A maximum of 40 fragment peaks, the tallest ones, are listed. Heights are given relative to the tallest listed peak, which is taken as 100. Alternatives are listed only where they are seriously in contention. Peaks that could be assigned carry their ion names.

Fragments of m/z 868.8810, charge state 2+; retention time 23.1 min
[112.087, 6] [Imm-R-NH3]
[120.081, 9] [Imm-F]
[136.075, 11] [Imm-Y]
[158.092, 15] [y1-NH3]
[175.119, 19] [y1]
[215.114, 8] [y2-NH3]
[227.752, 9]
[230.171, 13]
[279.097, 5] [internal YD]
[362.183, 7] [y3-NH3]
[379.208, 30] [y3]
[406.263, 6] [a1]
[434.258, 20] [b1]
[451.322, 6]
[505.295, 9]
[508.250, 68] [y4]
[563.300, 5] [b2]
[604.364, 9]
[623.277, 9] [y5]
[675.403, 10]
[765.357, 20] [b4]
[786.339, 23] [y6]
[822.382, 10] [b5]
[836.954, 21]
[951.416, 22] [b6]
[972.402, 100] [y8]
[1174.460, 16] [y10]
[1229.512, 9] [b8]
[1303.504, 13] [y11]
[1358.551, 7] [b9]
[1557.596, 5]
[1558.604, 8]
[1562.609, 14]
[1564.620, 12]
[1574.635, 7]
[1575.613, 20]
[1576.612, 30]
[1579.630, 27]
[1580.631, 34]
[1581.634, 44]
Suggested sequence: [+304.2071]-EESDGEYDEFGR
Confidence: 0.99
Theoretical neutral mass: 1735.7498 Da | Precursor error: -1.3 ppm | From protein: Zinc finger Ran-binding domain-containing protein 2 (ZRANB2, O95218) | Location: 118-129 | Protein's organism: Homo sapiens

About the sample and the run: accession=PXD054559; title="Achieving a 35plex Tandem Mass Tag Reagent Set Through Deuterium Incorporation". Sample organism: Homo sapiens. The sample: material: cells. Proteolytic enzyme: trypsin. Precursors were fragmented using HCD.